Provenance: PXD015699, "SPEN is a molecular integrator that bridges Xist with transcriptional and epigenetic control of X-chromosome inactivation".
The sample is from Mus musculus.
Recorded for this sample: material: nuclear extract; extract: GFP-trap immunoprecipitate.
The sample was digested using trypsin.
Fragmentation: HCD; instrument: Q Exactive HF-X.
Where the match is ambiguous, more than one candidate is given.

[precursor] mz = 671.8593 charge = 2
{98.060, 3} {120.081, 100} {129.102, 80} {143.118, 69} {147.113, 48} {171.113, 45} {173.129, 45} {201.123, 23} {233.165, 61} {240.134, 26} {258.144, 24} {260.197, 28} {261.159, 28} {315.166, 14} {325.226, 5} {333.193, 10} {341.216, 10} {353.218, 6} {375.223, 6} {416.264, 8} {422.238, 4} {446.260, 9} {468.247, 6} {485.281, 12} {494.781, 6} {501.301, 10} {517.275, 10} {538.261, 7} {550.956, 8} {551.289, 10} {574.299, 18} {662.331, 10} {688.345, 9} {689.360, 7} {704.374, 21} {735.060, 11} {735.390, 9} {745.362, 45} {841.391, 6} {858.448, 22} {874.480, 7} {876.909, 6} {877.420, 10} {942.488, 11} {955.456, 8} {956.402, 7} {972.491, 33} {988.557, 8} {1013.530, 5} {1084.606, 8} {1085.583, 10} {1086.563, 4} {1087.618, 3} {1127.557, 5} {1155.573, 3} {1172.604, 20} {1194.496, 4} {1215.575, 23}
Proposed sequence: AVSLNLGNGPSWK
Match confidence: 99%
Alternative assignments: none in contention
Modified residues: none
Elemental formula: C60H95N17O18
Mass error: -0.0 ppm
Share of listed intensity explained: 55%
From protein: Protein PIMREG (Pimreg, Q8BFY7)
Position in protein: 56-68
Measured neutral mass: 1341.704 Da
Order not shown by the fragments: A1-V2, P10-S11
Interpreted peaks: 129.102 is y(1)-H2O, 143.118 is a(2), 147.113 is y(1), 171.113 is b(2), 173.129 is internal SL-CO, 745.362 is y(7), 972.491 is y(9), 240.134 is b(3)-H2O, 258.144 is b(3), 201.123 is internal SL, 858.448 is y(8), 1172.604 is y(11), 574.299 is y(5), 315.166 is internal SLN, 1085.583 is y(10), 333.193 is y(2), 341.216 is internal LNL, 517.275 is y(4), 688.345 is y(6), 955.456 is y(9)-NH3, 353.218 is b(4)-H2O, 468.247 is b(5)-NH3, 1155.573 is y(11)-NH3